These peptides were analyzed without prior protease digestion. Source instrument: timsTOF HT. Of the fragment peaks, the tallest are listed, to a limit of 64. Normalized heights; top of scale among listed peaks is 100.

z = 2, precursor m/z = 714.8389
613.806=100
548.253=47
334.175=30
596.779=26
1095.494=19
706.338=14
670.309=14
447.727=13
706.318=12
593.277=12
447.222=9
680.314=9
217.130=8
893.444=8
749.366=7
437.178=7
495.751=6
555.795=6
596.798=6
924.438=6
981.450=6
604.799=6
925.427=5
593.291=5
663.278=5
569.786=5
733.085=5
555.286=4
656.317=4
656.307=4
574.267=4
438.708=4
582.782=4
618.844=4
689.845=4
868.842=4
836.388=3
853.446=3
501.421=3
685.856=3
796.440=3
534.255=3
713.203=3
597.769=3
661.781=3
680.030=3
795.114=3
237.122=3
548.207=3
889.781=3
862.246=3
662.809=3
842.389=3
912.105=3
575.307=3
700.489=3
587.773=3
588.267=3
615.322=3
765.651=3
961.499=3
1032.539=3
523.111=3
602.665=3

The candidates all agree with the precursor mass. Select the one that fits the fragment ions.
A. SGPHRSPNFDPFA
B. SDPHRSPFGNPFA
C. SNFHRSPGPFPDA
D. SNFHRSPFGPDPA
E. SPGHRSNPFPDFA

Pick B, SDPHRSPFGNPFA. The b and y ion matches total 6 for A, 14 for B, 1 for C, 1 for D and 3 for E.

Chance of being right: 0.99
Ion assignments: 613.81: y11^2 | 548.25: b10^2 | 334.18: y3 | 596.78: b11^2 | 1095.49: b10 | 670.31: b12^2 | 706.32: precursor-NH3^2 | 593.28: b5 | 680.31: b6 | 749.37: y7 | 437.18: b4 | 924.44: b8 | 981.45: b9 | 604.80: y11-H2O^2 | 663.28: b6-NH3 | 836.39: y8 | 237.12: y2 | 662.81: y12-NH3^2 | 575.31: internal PHRSP | 587.77: b11-H2O^2 | 588.27: b11-NH3^2